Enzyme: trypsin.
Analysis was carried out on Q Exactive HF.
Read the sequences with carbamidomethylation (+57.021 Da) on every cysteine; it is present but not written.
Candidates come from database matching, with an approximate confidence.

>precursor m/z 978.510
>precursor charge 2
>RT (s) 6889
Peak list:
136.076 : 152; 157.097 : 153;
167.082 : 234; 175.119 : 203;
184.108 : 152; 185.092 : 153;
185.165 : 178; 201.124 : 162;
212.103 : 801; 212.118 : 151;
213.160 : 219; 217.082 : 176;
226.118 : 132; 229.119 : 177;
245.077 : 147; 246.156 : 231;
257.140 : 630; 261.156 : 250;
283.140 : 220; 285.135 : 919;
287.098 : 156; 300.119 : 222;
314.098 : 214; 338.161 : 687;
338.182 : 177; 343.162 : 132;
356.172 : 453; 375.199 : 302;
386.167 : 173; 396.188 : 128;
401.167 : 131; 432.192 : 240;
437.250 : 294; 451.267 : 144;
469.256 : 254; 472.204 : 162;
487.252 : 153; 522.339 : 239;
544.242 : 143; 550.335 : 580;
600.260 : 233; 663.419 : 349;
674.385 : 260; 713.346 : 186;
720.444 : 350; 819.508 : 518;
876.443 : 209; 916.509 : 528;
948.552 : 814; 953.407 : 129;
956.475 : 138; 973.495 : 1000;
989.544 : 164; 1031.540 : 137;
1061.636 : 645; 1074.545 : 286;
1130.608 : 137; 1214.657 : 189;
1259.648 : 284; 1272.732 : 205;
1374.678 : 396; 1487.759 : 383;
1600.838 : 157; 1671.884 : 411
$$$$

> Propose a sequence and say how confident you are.
HFAIIDEVDSILIDEAR
Probability: 99%
Also possible: none

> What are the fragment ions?
y1 +R	175.119
y2 +A	246.156
y3 +E	375.199
y8	916.509
y9 +D	1031.540
y10 +V	1130.608
y11 +E	1259.648
y12 +D	1374.678
y13 +I	1487.759
y14 +I	1600.838
y15 +A	1671.884
b2 +HF	285.135
b3 +A	356.172
b4 +I	469.256
b3-H2O	338.161
a2	257.140

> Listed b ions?
b2, b3 and b4.

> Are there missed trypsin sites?
No missed cleavages.

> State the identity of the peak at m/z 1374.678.
That peak, m/z 1374.678, is y12: the last 12 residues (DEVDSILIDEAR), charge 1+.

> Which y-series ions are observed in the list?
y1, y2, y3, y8, y9, y10, y11, y12, y13, y14 and y15.